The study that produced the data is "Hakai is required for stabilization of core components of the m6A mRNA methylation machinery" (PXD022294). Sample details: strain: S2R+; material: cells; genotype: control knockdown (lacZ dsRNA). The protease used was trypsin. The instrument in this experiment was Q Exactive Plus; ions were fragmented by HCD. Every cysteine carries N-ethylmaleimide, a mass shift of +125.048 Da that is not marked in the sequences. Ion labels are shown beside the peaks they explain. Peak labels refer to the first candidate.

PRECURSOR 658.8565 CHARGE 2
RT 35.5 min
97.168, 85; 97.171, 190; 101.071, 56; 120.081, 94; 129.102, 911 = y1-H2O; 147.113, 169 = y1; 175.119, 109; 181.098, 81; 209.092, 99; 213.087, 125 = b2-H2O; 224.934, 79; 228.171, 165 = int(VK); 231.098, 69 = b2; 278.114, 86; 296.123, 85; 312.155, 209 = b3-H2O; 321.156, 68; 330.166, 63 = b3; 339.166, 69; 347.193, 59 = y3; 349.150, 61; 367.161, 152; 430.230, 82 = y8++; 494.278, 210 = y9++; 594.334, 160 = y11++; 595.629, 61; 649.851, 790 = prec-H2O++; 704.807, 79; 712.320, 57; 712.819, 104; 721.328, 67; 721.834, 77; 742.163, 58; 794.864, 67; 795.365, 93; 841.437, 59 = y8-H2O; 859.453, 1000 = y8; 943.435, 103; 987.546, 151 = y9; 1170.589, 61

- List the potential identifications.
  * ETVKPTVNTAEK: 0.99